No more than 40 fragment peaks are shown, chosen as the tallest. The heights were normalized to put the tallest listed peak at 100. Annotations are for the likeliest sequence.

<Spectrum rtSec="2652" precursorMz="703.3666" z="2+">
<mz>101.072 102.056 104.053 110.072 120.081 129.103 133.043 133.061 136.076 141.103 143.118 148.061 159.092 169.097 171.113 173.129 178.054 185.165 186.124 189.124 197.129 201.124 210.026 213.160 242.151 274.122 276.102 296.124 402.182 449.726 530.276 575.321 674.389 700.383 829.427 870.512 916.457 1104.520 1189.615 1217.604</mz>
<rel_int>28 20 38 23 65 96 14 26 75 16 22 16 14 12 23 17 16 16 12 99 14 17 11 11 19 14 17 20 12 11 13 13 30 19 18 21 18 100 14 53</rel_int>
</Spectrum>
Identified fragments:
* 189.124 = y_2
* 530.276 = b_4
* 700.383 = b_6
* 829.427 = b_7
* 916.457 = b_8
* 1104.520 = b_10
* 1217.604 = b_11
* 171.113 = y_2-H2O
* 449.726 = b_8-H2O 2+
* 1189.615 = a_11
* 276.102 = internal-SMG
* 402.182 = internal-C[Carbamidomethyl]LQ
* 101.072 = imm. Q
* 102.056 = imm. E
* 104.053 = imm. M
* 133.043 = imm. C(cam)
Ranking:
1) KC[Carbamidomethyl]LQGLESMGLVA [near certain, 99%]
Calculated mass: 1404.7105 Da
Error: +5.8 ppm
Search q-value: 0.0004
Precursor neutral mass: 1404.719 Da
Residues whose order the peaks leave open: K1-Q4, G5-L6, M9-G10, V12-A13

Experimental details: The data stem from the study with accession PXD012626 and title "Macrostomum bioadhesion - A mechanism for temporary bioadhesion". organism=Macrostomum lignano. Recorded for this sample: strain: DV1; material: tail tissue; extract: deglycosylated. Enzyme: Lys-N. For these measurements the instrument was Q Exactive and fragmentation was done by HCD.